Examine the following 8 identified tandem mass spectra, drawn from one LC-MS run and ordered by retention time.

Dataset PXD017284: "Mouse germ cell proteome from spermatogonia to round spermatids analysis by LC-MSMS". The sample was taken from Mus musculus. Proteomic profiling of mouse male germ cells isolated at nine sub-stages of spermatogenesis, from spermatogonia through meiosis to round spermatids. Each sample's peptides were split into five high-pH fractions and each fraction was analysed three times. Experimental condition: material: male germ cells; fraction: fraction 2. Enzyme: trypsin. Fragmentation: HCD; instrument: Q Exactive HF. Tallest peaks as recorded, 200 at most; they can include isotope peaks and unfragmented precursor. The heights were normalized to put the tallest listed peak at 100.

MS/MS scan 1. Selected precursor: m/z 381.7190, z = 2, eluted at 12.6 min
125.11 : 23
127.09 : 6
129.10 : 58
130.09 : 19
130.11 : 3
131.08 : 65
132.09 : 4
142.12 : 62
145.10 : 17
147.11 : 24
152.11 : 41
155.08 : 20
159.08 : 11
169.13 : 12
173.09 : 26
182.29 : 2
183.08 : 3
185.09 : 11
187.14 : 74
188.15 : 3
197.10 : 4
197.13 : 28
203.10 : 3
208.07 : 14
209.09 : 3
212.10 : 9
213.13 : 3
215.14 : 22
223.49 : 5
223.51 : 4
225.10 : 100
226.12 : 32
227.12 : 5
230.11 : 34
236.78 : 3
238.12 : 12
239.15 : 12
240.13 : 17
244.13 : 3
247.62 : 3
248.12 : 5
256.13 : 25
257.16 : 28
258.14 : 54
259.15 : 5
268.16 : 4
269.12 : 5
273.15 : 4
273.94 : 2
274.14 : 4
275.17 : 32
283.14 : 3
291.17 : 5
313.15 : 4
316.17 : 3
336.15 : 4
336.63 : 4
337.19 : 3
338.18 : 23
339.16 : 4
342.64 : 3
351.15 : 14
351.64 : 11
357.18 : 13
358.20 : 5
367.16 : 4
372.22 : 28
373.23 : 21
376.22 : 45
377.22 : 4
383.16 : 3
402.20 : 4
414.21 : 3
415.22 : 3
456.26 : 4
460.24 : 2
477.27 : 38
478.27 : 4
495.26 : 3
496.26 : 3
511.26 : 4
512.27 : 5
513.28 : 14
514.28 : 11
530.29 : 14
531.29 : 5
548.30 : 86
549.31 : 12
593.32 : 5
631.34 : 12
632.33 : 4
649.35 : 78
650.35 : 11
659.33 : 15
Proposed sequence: LTATTQK
ID confidence: high
Assignments:
y1: 147.11
y2: 275.17
y3: 376.22
y4: 477.27
y5: 548.30
y6: 649.35
b2: 215.14
y1-18: 129.10
y1-17: 130.09
y2-18: 257.16
y2-17: 258.14
y3-18: 358.20
y4-17: 460.24
y5-18: 530.29
y6-18: 631.34
y6-18^2+: 316.17
b2-18: 197.13
b3-18: 268.16
a2: 187.14
internal TAT-18: 256.13
internal TAT: 274.14
internal ATTQ: 402.20
y1-18 isotope: 130.11
a2 isotope: 188.15
y2-17 isotope: 259.15
y3 isotope: 377.22
y4 isotope: 478.27
y5-18 isotope: 531.29
y5 isotope: 549.31
y6 isotope: 650.35

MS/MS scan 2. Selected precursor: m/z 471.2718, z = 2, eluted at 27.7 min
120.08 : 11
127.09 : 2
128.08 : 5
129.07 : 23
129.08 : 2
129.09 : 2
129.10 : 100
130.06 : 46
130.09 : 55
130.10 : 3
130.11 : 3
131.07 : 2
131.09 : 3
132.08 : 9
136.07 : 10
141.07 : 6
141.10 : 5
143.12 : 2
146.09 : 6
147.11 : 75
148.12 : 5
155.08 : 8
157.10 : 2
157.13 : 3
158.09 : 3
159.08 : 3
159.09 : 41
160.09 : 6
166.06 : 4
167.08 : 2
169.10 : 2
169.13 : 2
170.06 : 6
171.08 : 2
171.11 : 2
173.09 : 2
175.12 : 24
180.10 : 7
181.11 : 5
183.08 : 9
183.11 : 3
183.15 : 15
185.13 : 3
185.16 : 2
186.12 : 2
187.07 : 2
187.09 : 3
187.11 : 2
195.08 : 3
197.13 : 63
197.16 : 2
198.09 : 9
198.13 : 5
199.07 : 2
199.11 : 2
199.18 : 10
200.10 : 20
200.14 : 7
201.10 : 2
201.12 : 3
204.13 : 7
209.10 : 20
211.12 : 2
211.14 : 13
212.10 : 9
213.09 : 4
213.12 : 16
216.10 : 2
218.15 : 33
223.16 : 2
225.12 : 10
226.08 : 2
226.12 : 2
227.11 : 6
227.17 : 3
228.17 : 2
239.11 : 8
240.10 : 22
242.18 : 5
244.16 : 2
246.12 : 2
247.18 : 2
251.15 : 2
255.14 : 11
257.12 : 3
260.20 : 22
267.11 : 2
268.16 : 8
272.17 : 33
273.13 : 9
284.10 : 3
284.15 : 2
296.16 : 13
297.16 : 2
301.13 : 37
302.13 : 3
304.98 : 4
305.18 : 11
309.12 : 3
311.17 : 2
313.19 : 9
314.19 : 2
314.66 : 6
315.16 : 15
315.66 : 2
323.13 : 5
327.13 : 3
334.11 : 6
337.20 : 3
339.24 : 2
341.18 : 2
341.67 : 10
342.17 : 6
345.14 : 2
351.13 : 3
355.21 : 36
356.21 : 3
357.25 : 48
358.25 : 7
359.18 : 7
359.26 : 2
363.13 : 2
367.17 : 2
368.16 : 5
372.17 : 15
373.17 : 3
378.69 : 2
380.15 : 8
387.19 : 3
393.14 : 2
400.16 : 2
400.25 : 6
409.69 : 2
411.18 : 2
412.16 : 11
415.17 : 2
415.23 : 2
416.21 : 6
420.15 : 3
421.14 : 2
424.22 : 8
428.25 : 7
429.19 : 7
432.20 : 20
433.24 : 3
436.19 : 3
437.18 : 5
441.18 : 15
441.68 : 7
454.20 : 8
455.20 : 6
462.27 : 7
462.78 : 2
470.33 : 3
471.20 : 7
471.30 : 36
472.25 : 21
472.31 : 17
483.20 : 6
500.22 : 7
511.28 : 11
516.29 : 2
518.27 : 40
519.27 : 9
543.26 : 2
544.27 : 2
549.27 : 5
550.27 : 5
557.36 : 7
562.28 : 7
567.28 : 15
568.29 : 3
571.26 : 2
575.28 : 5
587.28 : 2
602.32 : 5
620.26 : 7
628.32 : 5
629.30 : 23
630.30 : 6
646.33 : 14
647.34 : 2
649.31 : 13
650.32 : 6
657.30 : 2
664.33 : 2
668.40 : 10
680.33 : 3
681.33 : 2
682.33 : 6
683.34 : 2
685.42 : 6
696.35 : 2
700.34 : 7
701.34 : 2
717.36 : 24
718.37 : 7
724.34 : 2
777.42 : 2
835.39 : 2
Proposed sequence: QQQSLPLK
ID confidence: high
Assignments:
y1: 147.11
y2: 260.20
y3: 357.25
y5: 557.36
y6: 685.42
b2: 257.12
y1-18: 129.10
y1-17: 130.09
y3-18: 339.24
y6-17: 668.40
b2-18: 239.11
b2-17: 240.10
b3-18: 367.17
b3-17: 368.16
b4-18: 454.20
b5-18: 567.28
b7-18: 777.42
precursor-18^2+: 462.27
y1 isotope: 148.12
y3 isotope: 358.25
b5-18 isotope: 568.29
Probably co-isolated: KLGEM[Oxidation]WSEQSAK (3+), giving y2 218.15, b2 242.18, y3 305.18, b4 428.25, y4 433.24, y5 562.28, b5 575.28, y6 649.31, y7 835.39

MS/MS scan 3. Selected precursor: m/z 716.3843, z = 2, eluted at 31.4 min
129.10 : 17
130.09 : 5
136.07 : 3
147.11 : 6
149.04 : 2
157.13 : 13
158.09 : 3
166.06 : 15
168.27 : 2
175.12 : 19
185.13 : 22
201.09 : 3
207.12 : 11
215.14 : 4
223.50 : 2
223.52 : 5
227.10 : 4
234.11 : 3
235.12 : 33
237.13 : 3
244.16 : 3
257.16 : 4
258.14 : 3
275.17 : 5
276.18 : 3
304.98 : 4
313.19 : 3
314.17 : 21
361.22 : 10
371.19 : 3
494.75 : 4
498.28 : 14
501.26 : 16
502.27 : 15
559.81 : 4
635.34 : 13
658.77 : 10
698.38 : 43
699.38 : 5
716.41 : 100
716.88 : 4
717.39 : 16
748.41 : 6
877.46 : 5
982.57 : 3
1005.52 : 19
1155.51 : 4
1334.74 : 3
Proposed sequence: LAEIQELHHSVR
ID confidence: high
Assignments:
y1: 175.12
y3: 361.22
y4: 498.28
y5: 635.34
y6: 748.41
y7: 877.46
y8: 1005.52
y9^2+: 559.81
b2: 185.13
b3: 314.17
y1-17: 158.09
y2-17: 257.16
y8-17^2+: 494.75
a2: 157.13
internal AE: 201.09
internal EIQ: 371.19

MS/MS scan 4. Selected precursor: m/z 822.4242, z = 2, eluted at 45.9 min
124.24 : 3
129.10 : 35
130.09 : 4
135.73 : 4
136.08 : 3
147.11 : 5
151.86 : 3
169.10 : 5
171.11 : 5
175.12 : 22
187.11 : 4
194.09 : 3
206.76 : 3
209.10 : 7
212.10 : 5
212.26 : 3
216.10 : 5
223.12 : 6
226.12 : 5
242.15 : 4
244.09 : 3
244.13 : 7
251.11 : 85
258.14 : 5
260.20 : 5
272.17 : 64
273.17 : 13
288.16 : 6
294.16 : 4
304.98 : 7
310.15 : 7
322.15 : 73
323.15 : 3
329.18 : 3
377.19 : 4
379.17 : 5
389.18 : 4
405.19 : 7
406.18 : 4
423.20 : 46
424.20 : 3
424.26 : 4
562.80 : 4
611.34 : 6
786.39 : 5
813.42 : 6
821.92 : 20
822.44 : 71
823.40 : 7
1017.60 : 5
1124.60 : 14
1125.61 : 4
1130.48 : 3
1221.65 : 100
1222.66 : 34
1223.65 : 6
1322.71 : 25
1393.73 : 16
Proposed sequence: [Acetyl]-AHATPPSALEQGGPIR
ID confidence: fairly high
Assignments:
y1: 175.12
y11: 1124.60
y11^2+: 562.80
y12: 1221.65
y12^2+: 611.34
y13: 1322.71
y14: 1393.73
b2: 251.11
b3: 322.15
b4: 423.20
b4-18: 405.19
a2: 223.12
a3: 294.16
precursor-18^2+: 813.42
internal HA: 209.10
internal GGP: 212.10
internal HAT: 310.15
b3 isotope: 323.15
b4 isotope: 424.20
y12 isotope: 1222.66

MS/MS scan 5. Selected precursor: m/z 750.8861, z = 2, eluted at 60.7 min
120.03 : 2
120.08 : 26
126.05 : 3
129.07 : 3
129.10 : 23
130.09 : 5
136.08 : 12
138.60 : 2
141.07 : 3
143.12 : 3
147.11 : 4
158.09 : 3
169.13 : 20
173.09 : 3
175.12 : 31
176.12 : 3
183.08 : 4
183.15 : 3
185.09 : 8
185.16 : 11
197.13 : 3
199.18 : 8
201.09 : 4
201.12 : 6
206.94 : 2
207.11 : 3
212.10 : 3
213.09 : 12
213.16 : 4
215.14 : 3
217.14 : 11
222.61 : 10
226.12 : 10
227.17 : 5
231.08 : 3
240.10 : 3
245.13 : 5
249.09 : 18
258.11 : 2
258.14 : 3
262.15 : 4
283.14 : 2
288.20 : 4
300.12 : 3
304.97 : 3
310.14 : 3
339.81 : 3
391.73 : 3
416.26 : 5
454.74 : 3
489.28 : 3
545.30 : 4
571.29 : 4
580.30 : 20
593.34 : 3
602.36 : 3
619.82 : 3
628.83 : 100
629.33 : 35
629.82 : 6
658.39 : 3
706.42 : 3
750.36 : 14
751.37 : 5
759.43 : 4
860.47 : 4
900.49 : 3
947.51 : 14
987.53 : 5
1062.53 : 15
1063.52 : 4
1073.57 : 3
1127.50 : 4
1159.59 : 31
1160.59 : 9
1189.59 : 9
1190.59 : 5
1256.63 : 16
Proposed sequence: LMPPDSTTLEQLR
ID confidence: high
Assignments:
y1: 175.12
y2: 288.20
y3: 416.26
y4: 545.30
y5: 658.39
y6: 759.43
y7: 860.47
y8: 947.51
y9: 1062.53
y10: 1159.59
y10^2+: 580.30
y11: 1256.63
y11^2+: 628.83
b2: 245.13
y1-17: 158.09
y10-18^2+: 571.29
y11-18^2+: 619.82
a2: 217.14
internal PD-28: 185.09
internal TL-18: 197.13
internal PD: 213.09
internal TL: 215.14
internal EQ-18: 240.10
internal EQ: 258.11
internal PDS: 300.12
internal PPD: 310.14
y1 isotope: 176.12
y11^2+ isotope: 629.33
y10 isotope: 1160.59

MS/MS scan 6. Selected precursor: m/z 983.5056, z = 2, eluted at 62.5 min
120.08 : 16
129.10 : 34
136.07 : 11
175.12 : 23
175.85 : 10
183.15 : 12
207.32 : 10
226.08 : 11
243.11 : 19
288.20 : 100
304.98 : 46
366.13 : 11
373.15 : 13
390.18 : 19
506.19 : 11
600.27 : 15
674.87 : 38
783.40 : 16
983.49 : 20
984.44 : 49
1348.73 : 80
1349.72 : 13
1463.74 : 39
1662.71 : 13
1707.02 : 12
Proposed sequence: QNFIDPLQNLHDKDLR
ID confidence: fairly high
Assignments:
y1: 175.12
y2: 288.20
y6: 783.40
y11: 1348.73
y11^2+: 674.87
y12: 1463.74
b2: 243.11
b3: 390.18
b2-17: 226.08
b3-17: 373.15
b5-18: 600.27
imm(F): 120.08
y11 isotope: 1349.72

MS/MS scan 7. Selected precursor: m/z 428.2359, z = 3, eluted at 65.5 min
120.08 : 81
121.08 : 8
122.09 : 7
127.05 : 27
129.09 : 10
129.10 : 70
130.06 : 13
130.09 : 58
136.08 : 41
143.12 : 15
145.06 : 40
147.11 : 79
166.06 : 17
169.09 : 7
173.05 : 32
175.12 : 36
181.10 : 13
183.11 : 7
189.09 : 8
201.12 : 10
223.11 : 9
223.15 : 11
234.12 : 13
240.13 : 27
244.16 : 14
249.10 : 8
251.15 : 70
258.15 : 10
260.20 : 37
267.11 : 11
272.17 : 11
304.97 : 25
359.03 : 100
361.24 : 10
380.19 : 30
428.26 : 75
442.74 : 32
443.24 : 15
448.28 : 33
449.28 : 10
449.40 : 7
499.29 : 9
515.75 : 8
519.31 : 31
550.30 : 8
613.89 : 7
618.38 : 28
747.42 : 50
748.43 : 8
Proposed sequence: DGLLHEVASTLK
ID confidence: high
Assignments:
y1: 147.11
y2: 260.20
y3: 361.24
y4: 448.28
y5: 519.31
y6: 618.38
y7: 747.42
y8^2+: 442.74
y9^2+: 499.29
b2: 173.05
y1-18: 129.10
y1-17: 130.09
a2: 145.06
a3: 258.15
internal LHE: 380.19
y8^2+ isotope: 443.24
y4 isotope: 449.28
y7 isotope: 748.43

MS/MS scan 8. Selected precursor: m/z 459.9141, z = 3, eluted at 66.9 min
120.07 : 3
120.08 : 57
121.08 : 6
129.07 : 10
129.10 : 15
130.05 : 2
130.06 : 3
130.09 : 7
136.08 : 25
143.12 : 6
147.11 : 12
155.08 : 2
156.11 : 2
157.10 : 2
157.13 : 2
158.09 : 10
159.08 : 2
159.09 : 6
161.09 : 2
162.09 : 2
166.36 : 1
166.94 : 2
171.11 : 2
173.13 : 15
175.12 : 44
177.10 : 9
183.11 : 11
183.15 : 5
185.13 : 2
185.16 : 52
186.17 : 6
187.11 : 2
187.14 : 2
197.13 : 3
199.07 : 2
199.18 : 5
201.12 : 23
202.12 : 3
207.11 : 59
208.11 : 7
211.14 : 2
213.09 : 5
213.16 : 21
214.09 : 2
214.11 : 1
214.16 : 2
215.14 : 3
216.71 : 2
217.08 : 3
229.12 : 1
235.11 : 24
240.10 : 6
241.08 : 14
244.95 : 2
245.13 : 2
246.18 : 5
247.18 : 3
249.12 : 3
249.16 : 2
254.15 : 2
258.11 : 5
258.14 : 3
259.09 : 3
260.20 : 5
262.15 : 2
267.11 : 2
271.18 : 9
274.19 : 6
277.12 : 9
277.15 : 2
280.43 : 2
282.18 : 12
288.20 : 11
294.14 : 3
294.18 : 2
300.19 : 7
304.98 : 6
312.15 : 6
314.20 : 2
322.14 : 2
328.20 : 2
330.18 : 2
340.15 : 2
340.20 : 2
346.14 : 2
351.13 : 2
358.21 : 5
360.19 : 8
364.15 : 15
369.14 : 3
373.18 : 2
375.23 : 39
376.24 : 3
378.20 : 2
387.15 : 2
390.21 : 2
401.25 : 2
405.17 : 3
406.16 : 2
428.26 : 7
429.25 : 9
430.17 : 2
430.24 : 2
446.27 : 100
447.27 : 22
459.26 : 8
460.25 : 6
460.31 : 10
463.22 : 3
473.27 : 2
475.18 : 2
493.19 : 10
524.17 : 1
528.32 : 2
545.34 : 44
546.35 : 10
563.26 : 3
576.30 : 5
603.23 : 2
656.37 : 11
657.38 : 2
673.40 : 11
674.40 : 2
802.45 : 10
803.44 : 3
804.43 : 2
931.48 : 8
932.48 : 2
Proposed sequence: VISFEEQVASIR
ID confidence: high
Assignments:
y1: 175.12
y2: 288.20
y3: 375.23
y4: 446.27
y5: 545.34
y6: 673.40
y8: 931.48
y9^3+: 360.19
b2: 213.16
b3: 300.19
b5: 576.30
y1-17: 158.09
y2-17: 271.18
y3-17: 358.21
y4-18: 428.26
y6-17: 656.37
y6-18^2+: 328.20
b3-18: 282.18
b4-18: 429.25
a2: 185.16
internal VA-28: 143.12
internal AS: 159.08
internal VA: 171.11
internal IS-28: 173.13
internal IS-18: 183.11
internal IS: 201.12
internal SF-28: 207.11
internal SF: 235.11
internal EQ-18: 240.10
internal EE-18: 241.08
internal FE-28: 249.12
internal EQ: 258.11
internal VAS: 258.14
internal EE: 259.09
internal FE: 277.12
internal SFE-18: 346.14
internal SFE: 364.15
internal EEQ-18: 369.14
internal EEQ: 387.15
internal FEE: 406.16
internal SFEE: 493.19
imm(F): 120.08
imm(F) isotope: 121.08
a2 isotope: 186.17
internal IS isotope: 202.12
internal SF-28 isotope: 208.11
b2 isotope: 214.16
y3 isotope: 376.24
y4 isotope: 447.27
y6-17 isotope: 657.38
y6 isotope: 674.40
y8 isotope: 932.48